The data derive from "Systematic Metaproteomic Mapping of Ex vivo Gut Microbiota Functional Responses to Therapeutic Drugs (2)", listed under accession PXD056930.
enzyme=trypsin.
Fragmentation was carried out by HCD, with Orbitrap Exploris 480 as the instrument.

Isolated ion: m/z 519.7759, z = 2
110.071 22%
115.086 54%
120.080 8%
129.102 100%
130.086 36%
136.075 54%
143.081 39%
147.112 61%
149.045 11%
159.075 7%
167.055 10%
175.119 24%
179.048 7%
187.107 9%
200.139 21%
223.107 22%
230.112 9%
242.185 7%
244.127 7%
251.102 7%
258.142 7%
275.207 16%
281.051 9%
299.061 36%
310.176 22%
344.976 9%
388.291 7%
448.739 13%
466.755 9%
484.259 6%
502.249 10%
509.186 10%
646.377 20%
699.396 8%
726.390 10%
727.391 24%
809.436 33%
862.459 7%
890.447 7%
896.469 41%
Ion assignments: y1 +K (147.112) | y2 +K (275.207) | y3 +I (388.291) | y5 +EE (646.377) | y6 +Y (809.436) | y7 +S (896.469) | y7²⁺ (448.739) | y8²⁺ +A (484.259) | b2 +AA (143.081) | b3 +S (230.112) | y1-H2O (129.102) | y1-NH3 (130.086) | a2 (115.086) | int AS (159.075) | int SY-CO (223.107) | int IK (242.185) | int SY (251.102) | int SYEE (509.186) | imm(Y) (136.075)
Suggested sequence: AASYEEIKK [99%]
Chemical formula: C46H75N11O16
Mass error: -2.0 ppm
Intensity explained: 66%
Bond coverage: 7 of 8
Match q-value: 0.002
Residues the ladder does not order: none